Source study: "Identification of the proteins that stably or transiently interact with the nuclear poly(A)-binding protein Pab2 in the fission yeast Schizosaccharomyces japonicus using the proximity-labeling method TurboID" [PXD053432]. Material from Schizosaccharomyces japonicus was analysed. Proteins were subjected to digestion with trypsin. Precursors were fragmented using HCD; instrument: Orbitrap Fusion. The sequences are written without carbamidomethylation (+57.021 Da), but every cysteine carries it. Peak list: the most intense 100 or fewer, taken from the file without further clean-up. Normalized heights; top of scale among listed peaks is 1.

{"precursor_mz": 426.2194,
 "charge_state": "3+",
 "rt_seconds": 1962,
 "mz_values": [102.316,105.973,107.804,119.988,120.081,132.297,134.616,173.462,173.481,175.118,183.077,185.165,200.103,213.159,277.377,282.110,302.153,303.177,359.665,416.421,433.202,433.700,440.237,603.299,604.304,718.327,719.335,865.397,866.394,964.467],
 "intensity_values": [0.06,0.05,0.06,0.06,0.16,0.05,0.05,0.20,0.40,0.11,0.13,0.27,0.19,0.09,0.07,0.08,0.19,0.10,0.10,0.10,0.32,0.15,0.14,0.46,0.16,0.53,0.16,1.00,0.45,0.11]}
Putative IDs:
#1 AQLVFDYHQR [99%]
Mods: none | Chemical formula: C58H85N17O16 | Theoretical neutral mass: 1275.6360 Da | Precursor mass error: +0.3 ppm | Share of listed intensity explained: 80% | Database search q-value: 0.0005 | Protein match: Adenylosuccinate synthetase (SJAG_00044, B6JUV1) | Position in protein: 116-125
What each peak is: Imm-F = 120.081, y1 = 175.118, b2-NH3 = 183.077, int(LV-CO) = 185.165, b2 = 200.103, int(LV) = 213.159, y4++ = 302.153, y2 = 303.177, y5++ = 359.665, y6++ = 433.202, y6++ M+1 = 433.700, y3 = 440.237, y4 = 603.299, y4 M+1 = 604.304, y5 = 718.327, y5 M+1 = 719.335, y6 = 865.397, y6 M+1 = 866.394, y7 = 964.467